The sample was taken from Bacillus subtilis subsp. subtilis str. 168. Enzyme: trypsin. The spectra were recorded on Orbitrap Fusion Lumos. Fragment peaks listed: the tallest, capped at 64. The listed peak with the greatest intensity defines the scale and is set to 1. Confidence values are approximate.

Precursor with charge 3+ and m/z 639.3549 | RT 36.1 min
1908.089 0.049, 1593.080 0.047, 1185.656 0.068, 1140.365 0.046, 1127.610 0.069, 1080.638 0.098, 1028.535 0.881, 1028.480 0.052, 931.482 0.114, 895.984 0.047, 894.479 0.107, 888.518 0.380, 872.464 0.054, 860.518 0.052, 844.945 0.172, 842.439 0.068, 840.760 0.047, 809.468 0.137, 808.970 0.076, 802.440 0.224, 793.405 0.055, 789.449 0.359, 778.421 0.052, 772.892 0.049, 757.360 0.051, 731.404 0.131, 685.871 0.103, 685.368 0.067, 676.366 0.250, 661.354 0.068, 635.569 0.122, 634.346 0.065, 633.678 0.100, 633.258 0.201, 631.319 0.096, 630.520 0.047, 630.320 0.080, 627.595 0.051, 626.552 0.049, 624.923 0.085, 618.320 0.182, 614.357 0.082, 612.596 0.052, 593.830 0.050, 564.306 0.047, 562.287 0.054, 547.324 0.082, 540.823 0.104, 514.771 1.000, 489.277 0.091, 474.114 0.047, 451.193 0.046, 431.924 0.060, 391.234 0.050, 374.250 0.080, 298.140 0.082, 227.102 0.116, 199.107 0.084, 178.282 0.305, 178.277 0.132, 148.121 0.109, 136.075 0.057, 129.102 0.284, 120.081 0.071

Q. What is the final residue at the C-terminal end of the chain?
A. R, arginine.

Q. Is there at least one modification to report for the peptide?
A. No.

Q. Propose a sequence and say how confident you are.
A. KVYGVEIVPEAIEDAKR - 99%

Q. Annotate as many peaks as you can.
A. Y immonium = 136.075, PE-28 internal = 199.107, PE internal = 227.102, PEA internal = 298.140, y3 = 374.250, b3 = 391.234, y4 = 489.277, y9(2+) = 514.771, b5 = 547.324, y10(2+) = 564.306, y5 = 618.320, p-17(3+) = 633.678, b6 = 676.366, y12(2+) = 685.368, y12(2+) 13C = 685.871, y6 = 731.404, b7 = 789.449, y7 = 802.440, y15(2+) = 844.945, a8 = 860.518, b8 = 888.518, y16(2+) = 894.479, y8 = 931.482, y9 = 1028.535, y10 = 1127.610, b11 = 1185.656

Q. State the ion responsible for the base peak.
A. It is y9(2+) at m/z 514.771: the last 9 residues (PEAIEDAKR), charge 2+.